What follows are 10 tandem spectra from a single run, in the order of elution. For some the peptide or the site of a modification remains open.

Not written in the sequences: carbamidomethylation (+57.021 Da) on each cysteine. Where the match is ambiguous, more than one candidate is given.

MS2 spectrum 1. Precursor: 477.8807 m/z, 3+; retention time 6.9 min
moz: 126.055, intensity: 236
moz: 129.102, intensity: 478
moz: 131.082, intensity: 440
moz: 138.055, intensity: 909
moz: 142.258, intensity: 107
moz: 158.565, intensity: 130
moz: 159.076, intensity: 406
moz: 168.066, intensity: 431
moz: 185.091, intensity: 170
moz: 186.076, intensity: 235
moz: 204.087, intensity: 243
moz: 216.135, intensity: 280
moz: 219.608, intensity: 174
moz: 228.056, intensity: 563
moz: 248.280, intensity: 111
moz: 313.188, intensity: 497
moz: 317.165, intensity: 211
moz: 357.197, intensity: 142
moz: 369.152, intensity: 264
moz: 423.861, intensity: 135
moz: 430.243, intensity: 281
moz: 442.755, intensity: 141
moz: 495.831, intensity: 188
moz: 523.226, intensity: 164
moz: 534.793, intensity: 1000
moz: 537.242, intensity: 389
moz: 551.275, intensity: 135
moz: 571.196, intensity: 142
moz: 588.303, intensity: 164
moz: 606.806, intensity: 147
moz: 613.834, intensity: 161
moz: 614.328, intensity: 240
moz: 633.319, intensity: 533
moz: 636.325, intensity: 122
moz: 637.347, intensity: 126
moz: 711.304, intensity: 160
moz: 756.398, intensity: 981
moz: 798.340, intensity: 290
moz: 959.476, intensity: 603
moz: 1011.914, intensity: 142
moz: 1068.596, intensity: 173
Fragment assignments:
523.23 y4
711.30 y6
798.34 y7
369.15 b4
537.24 b6
Plausible peptides: {"SHGSPAPSTSSTCR": 0.90}
Mods: only the fixed ones; Mass error: -0.4 ppm; Protein: Dual specificity calcium/calmodulin-dependent 3',5'-cyclic nucleotide phosphodiesterase 1C (PDE1C, Q14123); Precursor neutral mass: 1430.620 Da; Order not fixed by the main ion series: S1-S4, P5-A6, T9-S10, S11-R14

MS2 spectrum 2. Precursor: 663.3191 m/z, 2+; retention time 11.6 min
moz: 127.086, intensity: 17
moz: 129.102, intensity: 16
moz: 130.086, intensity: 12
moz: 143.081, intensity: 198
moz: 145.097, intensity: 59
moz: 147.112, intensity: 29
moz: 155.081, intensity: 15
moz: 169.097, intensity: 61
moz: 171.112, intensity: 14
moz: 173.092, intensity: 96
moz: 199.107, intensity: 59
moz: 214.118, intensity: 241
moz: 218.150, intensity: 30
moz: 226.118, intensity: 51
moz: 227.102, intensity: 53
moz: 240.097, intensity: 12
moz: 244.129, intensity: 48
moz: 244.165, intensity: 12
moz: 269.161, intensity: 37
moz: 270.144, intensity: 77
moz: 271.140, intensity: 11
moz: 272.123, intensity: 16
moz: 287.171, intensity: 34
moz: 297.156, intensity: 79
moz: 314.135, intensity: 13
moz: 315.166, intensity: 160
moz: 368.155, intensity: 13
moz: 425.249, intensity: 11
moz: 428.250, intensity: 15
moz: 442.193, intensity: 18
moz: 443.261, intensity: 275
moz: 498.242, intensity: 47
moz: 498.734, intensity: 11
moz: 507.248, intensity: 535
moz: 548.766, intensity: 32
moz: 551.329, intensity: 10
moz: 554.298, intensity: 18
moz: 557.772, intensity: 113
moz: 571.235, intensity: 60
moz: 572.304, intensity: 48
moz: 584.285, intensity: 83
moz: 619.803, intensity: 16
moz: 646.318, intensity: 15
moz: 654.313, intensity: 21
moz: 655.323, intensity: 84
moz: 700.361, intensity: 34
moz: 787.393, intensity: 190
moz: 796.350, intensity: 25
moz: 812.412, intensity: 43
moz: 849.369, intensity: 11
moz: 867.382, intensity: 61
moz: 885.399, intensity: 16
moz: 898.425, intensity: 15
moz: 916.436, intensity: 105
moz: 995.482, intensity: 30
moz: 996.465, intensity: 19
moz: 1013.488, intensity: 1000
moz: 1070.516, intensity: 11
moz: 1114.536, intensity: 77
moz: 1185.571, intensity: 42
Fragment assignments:
147.11 y1
244.17 y2
428.25 y4
812.41 y8
129.10 y1-H2O
130.09 y1-NH3
240.10 b2-NH3
368.16 b3-NH3
654.31 precursor-H2O^2
Plausible peptides: {"QQQEPTGEPSPK": 0.90}
Mods: none; Mass error: -1.7 ppm; Protein: High mobility group protein HMGI-C (HMGA2, P52926); Precursor neutral mass: 1324.624 Da; Order not fixed by the main ion series: Q1-E4, P5-E8, P9-S10

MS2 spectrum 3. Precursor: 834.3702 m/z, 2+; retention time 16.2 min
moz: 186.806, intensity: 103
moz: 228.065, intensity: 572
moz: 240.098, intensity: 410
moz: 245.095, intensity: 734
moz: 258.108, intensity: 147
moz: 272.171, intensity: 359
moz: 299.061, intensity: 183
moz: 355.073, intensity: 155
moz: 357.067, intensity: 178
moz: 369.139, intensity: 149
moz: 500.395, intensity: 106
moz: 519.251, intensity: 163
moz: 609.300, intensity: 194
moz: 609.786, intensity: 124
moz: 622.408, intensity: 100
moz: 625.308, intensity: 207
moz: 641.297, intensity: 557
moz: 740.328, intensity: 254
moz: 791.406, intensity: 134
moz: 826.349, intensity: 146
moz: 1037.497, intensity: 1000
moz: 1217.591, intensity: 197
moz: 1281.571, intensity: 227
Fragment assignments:
272.17 y2
625.31 y5
740.33 y6
1037.50 y9
519.25 y9^2
1281.57 y11
641.30 y11^2
258.11 b2
1217.59 y11-CH4SO
609.30 y11-CH4SO^2
240.10 b2-H2O
369.14 b3-H2O
245.10 internal PM(ox)
Plausible peptides: {"EQEPM(ox)PTVDSHEPR": 0.90}
Mods: oxidation on M5; Mass error: +0.1 ppm; Protein: Jupiter microtubule associated homolog 2 (JPT2, Q9H910); Precursor neutral mass: 1666.726 Da; Order not fixed by the main ion series: E1-Q2, P4-M5, P6-V8, S10-E12, P13-R14

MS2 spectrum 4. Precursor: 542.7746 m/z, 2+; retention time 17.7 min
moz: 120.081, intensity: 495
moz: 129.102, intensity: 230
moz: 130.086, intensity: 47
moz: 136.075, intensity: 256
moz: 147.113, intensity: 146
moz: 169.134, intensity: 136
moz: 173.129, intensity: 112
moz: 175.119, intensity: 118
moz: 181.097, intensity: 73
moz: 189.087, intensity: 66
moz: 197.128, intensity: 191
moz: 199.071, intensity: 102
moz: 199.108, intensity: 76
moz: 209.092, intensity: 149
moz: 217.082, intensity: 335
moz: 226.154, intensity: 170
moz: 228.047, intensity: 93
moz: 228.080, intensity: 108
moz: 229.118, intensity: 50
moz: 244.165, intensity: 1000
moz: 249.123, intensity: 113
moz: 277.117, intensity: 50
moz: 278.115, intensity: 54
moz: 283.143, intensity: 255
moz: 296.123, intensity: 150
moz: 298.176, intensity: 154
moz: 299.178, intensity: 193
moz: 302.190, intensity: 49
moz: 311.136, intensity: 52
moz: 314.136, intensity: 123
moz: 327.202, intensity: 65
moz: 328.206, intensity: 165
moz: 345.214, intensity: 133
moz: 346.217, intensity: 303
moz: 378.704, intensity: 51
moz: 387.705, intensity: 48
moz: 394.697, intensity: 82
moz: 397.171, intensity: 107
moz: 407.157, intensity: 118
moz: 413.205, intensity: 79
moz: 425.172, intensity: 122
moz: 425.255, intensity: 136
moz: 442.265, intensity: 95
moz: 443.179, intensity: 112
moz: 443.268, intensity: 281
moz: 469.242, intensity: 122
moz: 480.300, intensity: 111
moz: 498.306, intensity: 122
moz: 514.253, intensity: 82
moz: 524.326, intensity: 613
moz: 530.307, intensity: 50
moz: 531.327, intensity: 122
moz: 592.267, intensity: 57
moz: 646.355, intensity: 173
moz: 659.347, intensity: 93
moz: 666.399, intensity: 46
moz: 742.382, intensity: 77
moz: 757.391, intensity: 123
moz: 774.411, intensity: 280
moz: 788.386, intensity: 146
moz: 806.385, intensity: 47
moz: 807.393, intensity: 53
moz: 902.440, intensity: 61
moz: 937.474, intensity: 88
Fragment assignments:
175.12 y1
531.33 y4
646.36 y5
774.41 y6
387.71 y6^2
937.47 y7
469.24 y7^2
311.14 b2
757.39 y6-NH3
378.70 y6-H2O^2
283.14 a2
407.16 internal YQD
120.08 F immonium
136.08 Y immonium
Plausible peptides: {"FYQDLKDR": 0.98}
Mods: none; Mass error: -0.2 ppm; Protein: Mesencephalic astrocyte-derived neurotrophic factor (MANF, P55145); Precursor neutral mass: 1083.535 Da; Order not fixed by the main ion series: L5-D7

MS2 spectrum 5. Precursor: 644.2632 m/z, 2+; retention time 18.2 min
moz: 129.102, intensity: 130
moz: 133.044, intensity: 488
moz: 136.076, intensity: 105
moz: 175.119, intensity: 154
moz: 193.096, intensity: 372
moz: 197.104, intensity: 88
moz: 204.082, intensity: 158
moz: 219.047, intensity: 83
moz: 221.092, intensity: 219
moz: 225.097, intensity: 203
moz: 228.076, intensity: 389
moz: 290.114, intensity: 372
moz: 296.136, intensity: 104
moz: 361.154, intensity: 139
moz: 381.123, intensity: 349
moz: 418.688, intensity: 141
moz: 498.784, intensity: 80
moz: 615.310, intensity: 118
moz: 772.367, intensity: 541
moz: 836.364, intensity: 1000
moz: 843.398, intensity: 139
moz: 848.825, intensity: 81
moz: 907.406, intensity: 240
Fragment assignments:
836.36 y7
418.69 y7^2
907.41 y8
221.09 b2
381.12 b3
129.10 y1-H2O
361.15 y6-H2O^2
772.37 y7-CH4SO
843.40 y8-CH4SO
193.10 a2
133.04 C(cam) immonium
136.08 Y immonium
Plausible peptides: {"GYCAPGM(ox)ECVK": 0.90}
Mods: oxidation on M7; Mass error: +1.9 ppm; Protein: Insulin-like growth factor-binding protein 7 (IGFBP7, Q16270); Precursor neutral mass: 1286.512 Da; Order not fixed by the main ion series: G1-Y2, P5-K11

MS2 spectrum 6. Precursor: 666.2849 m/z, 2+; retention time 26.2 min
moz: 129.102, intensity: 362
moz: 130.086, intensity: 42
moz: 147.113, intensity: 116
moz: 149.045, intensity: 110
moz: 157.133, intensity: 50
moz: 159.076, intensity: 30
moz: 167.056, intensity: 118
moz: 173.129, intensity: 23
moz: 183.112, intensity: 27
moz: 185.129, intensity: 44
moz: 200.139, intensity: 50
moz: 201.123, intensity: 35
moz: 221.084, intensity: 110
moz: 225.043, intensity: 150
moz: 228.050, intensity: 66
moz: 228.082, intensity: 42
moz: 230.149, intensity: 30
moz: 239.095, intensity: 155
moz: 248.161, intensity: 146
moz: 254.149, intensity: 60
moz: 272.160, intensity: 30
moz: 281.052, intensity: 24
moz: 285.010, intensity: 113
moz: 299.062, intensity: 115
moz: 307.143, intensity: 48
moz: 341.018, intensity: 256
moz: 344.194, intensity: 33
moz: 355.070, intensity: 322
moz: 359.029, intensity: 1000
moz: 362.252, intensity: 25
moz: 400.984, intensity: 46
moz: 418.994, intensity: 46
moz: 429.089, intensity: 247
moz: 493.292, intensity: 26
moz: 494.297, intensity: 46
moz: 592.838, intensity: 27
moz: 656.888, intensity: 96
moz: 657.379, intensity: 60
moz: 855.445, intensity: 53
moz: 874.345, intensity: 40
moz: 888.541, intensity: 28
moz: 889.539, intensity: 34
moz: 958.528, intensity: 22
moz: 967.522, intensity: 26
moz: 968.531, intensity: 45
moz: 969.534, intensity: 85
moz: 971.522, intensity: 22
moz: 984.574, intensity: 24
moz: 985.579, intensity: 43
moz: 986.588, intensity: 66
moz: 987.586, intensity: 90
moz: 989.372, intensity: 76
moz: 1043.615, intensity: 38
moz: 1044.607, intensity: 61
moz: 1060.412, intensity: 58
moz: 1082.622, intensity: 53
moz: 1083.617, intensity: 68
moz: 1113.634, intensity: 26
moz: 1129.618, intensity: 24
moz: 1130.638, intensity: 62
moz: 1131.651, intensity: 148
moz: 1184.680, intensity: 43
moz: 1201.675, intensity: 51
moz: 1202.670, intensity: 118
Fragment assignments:
147.11 y1
307.14 y2
874.35 y7
989.37 y8
1060.41 y9
159.08 b2
272.16 b3
129.10 y1-H2O
130.09 y1-NH3
254.15 b3-H2O
Plausible peptides: {"ASLADSGEYMCK": 0.90}
Mods: only the fixed ones; Mass error: +1.4 ppm; Protein: Pro-neuregulin-1, membrane-bound isoform (NRG1, Q02297); Precursor neutral mass: 1330.555 Da; Order not fixed by the main ion series: A1-S2, S6-M10

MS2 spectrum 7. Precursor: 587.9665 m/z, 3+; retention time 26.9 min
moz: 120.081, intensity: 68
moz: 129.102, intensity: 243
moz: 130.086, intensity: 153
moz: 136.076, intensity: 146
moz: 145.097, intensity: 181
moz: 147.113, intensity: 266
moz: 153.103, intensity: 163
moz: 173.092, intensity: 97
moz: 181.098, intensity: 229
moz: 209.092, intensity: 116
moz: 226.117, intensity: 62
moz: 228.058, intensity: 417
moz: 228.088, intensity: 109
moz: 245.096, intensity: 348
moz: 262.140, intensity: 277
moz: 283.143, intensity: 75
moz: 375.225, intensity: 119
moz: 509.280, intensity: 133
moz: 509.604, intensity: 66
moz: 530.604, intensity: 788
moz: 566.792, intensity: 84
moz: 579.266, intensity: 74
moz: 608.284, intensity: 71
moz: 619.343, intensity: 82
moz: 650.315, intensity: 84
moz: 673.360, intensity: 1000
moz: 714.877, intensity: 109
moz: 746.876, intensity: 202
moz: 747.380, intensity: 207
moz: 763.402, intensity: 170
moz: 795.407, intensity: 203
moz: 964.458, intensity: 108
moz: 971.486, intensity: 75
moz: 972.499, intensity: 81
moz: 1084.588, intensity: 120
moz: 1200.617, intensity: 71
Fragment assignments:
147.11 y1
262.14 y2
375.23 y3
619.34 y5
673.36 y12^2
746.88 y13^2
795.41 y14^2
530.60 y14^3
173.09 b2
129.10 y1-H2O
130.09 y1-NH3
714.88 y13-CH4SO^2
763.40 y14-CH4SO^2
145.10 a2
120.08 F immonium
747.38 y13^2+i
Plausible peptides: {"ATPM(ox)PSRPSTTPFIDK": 0.90}
Mods: oxidation on M4; Mass error: +0.5 ppm; Protein: Microtubule-associated protein 4 (MAP4, P27816); Precursor neutral mass: 1760.878 Da; Order not fixed by the main ion series: A1-T2, P5-T11, P12-F13

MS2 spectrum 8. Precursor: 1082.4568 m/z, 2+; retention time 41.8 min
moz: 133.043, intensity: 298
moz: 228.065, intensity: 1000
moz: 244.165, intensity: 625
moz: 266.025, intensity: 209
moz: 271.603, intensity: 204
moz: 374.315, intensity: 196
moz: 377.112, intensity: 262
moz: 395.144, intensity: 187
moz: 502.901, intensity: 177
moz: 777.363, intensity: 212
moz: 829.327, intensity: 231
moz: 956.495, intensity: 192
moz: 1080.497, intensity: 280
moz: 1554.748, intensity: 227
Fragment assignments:
244.17 y2
1080.50 y9
777.36 y14^2
395.14 b3
377.11 internal CTD
133.04 C(cam) immonium
Plausible peptides: {"SFCTDPASM(ox)ASFDCEVVPK": 0.60, "another sequence or form": 0.40}
Precursor neutral mass: 2162.899 Da

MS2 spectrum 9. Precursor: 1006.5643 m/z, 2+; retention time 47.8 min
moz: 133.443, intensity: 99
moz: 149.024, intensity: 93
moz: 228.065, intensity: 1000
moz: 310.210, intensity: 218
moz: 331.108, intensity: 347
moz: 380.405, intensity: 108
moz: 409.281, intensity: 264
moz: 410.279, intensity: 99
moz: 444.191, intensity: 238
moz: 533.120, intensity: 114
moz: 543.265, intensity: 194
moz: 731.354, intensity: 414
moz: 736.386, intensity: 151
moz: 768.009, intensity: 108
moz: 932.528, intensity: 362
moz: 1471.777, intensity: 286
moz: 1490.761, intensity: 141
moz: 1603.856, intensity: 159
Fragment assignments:
932.53 y9
1490.76 y14
1603.86 y15
310.21 b3
409.28 b4
Plausible peptides: {"VPIVIQDDSLPAGPPPQIR": 0.60, "another sequence or form": 0.40}
Precursor neutral mass: 2011.114 Da

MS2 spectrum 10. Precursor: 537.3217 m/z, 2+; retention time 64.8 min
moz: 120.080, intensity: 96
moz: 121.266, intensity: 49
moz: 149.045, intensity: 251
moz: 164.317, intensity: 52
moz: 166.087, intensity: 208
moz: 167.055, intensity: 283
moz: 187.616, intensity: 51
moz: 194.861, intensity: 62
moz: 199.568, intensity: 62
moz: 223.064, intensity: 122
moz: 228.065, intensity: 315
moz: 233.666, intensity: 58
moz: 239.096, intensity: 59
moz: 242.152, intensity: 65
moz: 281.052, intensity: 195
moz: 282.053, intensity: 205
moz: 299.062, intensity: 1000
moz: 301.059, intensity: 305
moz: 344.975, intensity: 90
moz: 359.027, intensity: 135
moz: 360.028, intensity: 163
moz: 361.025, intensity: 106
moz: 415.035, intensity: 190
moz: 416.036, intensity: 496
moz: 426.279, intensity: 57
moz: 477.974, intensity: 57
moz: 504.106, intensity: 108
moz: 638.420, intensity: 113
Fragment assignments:
166.09 y1
242.15 b2
426.28 b4
638.42 b6
120.08 F immonium
Plausible peptides: {"QIIAVLAQAF": 0.90}
Mods: none; Mass error: +0.7 ppm; Protein: Leukemia inhibitory factor (LIF, P15018); Precursor neutral mass: 1072.629 Da; Order not fixed by the main ion series: Q1-I2, I3-A4, V5-L6, A7-A9

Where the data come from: Sample organism: Homo sapiens. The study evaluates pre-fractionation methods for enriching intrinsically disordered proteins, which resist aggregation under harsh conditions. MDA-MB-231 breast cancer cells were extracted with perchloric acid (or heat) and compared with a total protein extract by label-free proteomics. Recorded for this sample: strain: MDA-MB-231; material: cells; health: breast adenocarcinoma; medium: DMEM with 10% fetal bovine serum; extract: perchloric acid extraction (5%). The digesting enzyme was trypsin. The mass spectrometer used was Orbitrap Exploris 240, with HCD as the fragmentation method.